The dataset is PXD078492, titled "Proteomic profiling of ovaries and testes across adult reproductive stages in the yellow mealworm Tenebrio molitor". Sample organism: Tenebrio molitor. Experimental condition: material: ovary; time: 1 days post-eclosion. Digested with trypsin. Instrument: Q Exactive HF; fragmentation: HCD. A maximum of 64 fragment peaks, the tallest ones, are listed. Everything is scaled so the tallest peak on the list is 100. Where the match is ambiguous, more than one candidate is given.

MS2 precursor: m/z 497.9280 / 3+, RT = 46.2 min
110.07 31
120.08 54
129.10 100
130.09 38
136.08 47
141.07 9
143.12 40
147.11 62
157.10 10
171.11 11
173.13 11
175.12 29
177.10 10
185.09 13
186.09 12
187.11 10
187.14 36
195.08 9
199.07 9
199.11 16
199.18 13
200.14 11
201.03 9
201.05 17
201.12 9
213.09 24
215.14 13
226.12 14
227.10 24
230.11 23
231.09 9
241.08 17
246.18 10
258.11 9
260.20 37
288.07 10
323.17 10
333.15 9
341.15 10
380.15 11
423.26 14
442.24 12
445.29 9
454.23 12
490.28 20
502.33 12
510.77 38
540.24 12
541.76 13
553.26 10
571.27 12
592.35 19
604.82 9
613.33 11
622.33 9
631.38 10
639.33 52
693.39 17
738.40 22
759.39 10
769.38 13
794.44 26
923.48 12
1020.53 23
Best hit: [Carbamidomethyl]-AETLPEYELNKK (toss-up, 50%); AE[Carbamidomethyl]TLPEYELNKK (long shot, 20%)
Too few site-determining ions to place the modification firmly.
Peaks accounted for for the leading candidate:
  129.10 y1-H2O
  147.11 y1
  136.08 imm Y
  130.09 y1-NH3
  510.77 y8^2+
  794.44 y6
  1020.53 y8
  230.11 a2
  502.33 y4
  923.48 y7
  454.23 b4-H2O
  341.15 b3-H2O
  631.38 y5
  258.11 b2